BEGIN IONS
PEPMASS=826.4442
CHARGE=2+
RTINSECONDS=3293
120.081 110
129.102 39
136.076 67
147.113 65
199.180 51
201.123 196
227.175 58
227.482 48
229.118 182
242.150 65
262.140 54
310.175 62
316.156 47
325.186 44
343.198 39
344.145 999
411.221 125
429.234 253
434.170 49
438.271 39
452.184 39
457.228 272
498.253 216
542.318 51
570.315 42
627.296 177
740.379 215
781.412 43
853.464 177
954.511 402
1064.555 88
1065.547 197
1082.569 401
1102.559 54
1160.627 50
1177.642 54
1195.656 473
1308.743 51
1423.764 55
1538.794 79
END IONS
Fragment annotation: 147.113 [y1]; 310.175 [y2]; 411.221 [y3]; 498.253 [y4]; 627.296 [y5]; 740.379 [y6]; 853.464 [y7]; 954.511 [y8]; 1082.569 [y9]; 1195.656 [y10]; 1308.743 [y11]; 1423.764 [y12]; 1538.794 [y13]; 229.118 [b2]; 344.145 [b3]; 457.228 [b4]; 570.315 [b5]; 129.102 [y1-H2O]; 1064.555 [y9-H2O]; 1065.547 [y9-NH3]; 1177.642 [y10-H2O]; 781.412 [b7-H2O]; 201.123 [a2]; 429.234 [a4]; 542.318 [a5]; 199.180 [internal IL-CO]; 227.175 [internal IL]; 242.150 [internal LQ]; 325.186 [internal LQT-H2O]; 343.198 [internal LQT]; 136.076 [immonium Y]
Proposed peptides:
- IDDILQTLLESTYK: 99%
Modifications: none; Precursor mass error: +1.3 ppm; Backbone bonds with an ion: 13 of 13; From protein: Lanosterol 14-alpha demethylase (CYP51A1, Q4PJW3); Residues the ladder does not order: none

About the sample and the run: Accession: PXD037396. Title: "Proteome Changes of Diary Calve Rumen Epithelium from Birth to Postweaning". The sample derives from Bos taurus. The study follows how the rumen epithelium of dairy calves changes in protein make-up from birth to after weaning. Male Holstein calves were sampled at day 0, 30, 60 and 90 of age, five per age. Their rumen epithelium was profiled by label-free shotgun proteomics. The sample: strain: Holstein; material: rumen epithelium. Digest: trypsin. Instrument: Q Exactive HF (fragmentation by HCD).